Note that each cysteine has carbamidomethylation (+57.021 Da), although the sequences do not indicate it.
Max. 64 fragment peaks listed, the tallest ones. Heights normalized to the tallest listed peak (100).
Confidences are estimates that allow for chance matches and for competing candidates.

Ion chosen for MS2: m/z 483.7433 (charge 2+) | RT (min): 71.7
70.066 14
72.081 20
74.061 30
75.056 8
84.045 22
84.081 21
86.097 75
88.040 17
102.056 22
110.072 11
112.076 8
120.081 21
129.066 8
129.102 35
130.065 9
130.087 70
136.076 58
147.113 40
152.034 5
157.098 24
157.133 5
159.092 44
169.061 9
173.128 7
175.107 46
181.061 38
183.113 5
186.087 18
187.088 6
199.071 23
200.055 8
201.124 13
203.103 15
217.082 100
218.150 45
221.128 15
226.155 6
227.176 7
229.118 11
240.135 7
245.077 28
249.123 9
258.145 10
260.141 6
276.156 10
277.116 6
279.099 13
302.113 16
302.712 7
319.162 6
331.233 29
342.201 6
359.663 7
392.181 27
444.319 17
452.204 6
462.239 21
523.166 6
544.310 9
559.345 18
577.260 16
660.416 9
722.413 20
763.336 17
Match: DEYDIIAK, 0.99
Mass error: +1.5 ppm
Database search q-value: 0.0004
Source protein: Intermediate filament protein ifb-1 (ifb-1, Q19289)
Protein positions: 296-303
Order not fixed by the main ion series: D1-E2
Explained peaks: 217.08 (a2); 86.10 (Imm-L/I); 130.09 (y1-NH3); 136.08 (Imm-Y); 218.15 (y2); 147.11 (y1); 129.10 (y1-H2O); 331.23 (y3); 245.08 (b2); 392.18 (YDI internal); 102.06 (Imm-E); 84.05 (Imm-E-H2O); 84.08 (Imm-K-NH3); 722.41 (y6); 559.35 (y5); 88.04 (a1); 444.32 (y4); 279.10 (YD internal); 201.12 (y2-NH3); 229.12 (DI internal); 227.18 (II internal); 342.20 (DII internal); 523.17 (b4)

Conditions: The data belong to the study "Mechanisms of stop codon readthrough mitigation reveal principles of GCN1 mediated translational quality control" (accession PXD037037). Species listed for the study: Caenorhabditis elegans and Homo sapiens. The proteins had been digested by trypsin. How were the spectra acquired? On Q Exactive HF, using HCD.